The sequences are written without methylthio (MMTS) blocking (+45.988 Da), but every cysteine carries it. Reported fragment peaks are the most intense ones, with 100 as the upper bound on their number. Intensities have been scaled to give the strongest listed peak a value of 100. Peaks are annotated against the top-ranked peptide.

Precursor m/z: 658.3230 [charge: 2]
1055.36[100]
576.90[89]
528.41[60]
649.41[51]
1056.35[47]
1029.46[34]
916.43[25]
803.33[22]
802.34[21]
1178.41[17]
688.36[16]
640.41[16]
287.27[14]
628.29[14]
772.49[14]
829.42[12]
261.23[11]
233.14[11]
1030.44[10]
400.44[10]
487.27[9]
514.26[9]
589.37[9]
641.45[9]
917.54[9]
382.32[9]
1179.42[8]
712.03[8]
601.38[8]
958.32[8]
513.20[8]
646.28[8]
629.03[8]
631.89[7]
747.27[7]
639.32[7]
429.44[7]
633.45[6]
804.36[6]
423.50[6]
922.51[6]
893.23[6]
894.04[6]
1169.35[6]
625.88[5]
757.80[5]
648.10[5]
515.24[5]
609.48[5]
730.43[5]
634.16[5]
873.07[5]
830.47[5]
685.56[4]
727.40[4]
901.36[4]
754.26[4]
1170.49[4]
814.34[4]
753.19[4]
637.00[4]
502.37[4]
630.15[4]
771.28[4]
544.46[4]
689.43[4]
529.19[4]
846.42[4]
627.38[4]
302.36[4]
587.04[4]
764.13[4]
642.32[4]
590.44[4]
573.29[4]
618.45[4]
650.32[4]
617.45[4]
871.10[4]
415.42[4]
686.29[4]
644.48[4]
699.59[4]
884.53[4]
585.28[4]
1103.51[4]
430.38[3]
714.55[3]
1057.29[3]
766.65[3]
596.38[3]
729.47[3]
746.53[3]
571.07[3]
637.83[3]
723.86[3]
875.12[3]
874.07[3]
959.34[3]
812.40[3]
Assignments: 502.37 -> y5 | 513.20 -> b4 | 589.37 -> y6 | 590.44 -> y6+i | 628.29 -> b5 | 649.41 -> p-H2O²⁺ | 688.36 -> y7 | 689.43 -> y7+i | 727.40 -> b6 | 803.33 -> y8 | 804.36 -> y8+i | 814.34 -> b7 | 916.43 -> y9 | 917.54 -> y9+i | 1029.46 -> y10 | 1030.44 -> y10+i | 1169.35 -> b11 | 1170.49 -> b11+i | 1178.41 -> y11 | 1179.42 -> y11+i
Peptide call: HCILDVSGNAIK (0.90)
Modifications: only the fixed ones
Formula: C55H94N16O17S2
Monoisotopic mass: 1314.6424 Da
Precursor error: -8.3 ppm
Explained intensity: 26%
Bond coverage: 8 of 11
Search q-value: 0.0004
Protein's organism: Bemisia tabaci

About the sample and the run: Sample: Bemisia tabaci. Sample details: material: whole adult insects; medium: cotton seedlings. Proteins were digested with trypsin. These spectra were measured on LTQ Orbitrap Velos. Low-resolution MS/MS; allow 0.5 m/z on fragment masses.